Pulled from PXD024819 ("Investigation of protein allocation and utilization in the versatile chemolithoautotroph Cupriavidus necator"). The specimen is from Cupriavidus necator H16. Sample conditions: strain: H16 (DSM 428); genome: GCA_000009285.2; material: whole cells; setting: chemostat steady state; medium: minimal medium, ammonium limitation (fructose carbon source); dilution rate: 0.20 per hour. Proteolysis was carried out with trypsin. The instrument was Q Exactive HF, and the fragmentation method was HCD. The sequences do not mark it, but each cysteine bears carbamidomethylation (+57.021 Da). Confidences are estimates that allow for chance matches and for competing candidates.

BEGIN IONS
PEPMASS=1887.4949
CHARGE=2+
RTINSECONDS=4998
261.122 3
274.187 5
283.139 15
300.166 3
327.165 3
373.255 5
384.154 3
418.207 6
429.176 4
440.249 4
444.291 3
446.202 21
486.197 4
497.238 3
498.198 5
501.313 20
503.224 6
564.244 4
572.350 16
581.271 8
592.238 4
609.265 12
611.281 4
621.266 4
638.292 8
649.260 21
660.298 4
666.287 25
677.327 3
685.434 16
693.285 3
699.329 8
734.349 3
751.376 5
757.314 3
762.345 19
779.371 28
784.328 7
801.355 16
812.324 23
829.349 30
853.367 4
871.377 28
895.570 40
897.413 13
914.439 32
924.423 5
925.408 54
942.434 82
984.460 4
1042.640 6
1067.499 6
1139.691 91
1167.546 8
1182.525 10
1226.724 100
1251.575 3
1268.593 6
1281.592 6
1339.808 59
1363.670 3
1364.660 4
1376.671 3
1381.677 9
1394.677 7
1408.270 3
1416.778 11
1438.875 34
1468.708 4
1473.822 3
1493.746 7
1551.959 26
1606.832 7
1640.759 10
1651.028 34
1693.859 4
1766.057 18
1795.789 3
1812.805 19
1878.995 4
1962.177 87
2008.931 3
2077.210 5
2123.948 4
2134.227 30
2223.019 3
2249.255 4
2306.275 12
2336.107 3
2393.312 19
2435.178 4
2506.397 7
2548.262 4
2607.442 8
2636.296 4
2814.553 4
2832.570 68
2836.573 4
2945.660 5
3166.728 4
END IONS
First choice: YPANYGYIPQTLSGDGDPVDVLVLSPFPILAGAVVR
Chance of being right: 99%
Modified residues: none; Formula: C176H269N41O51; Calculated monoisotopic mass: 3772.9716 Da; Precursor error: +1.0 ppm; Backbone bonds with an ion: 29 of 35; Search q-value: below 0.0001; Protein match: Inorganic pyrophosphatase (ppa, Q0KDM7); Residues: 52-87; Measured neutral mass: 3772.975 Da
Fragment assignments:
mz,ion
1226.724,y12
1139.691,y11
1962.177,y19
942.434,b8
2832.570,y28
1339.808,y13
925.408,b8-NH3
895.570,y9
1651.028,y16
1438.875,y14
914.439,a8
2134.227,y21
829.349,b7
1551.959,y15
666.287,b6
812.324,b7-NH3
446.202,b4
649.260,b6-NH3
501.313,y5
1812.805,b17
2393.312,y24
1766.057,y17
801.355,a7
572.350,y6
685.434,y7
283.139,int PAN
609.265,b5
2306.275,y23
1416.778,y28++
1640.759,b15
1381.677,b12
581.271,a5
638.292,a6
1167.546,b10
2607.442,y26
2506.397,y25
418.207,a4
1268.593,b11
1042.640,y10
503.224,int PANYG
373.255,y3
274.187,y2
924.423,b8-H2O
498.198,int NYGY
2077.210,y20
2435.178,b23
1468.708,b13
2123.948,b20
2548.262,b24
1364.660,b12-NH3
429.176,b4-NH3
2249.255,y22
2814.553,y28-H2O
592.238,b5-NH3
440.249,int IPQT
2223.019,b21
327.165,int PQT
2008.931,b19
1408.270,y28-NH3++
384.154,int YGY
2336.107,b22
1795.789,b17-NH3
497.238,int YGYI
444.291,y4
1251.575,b11-NH3
1363.670,b12-H2O
261.122,b2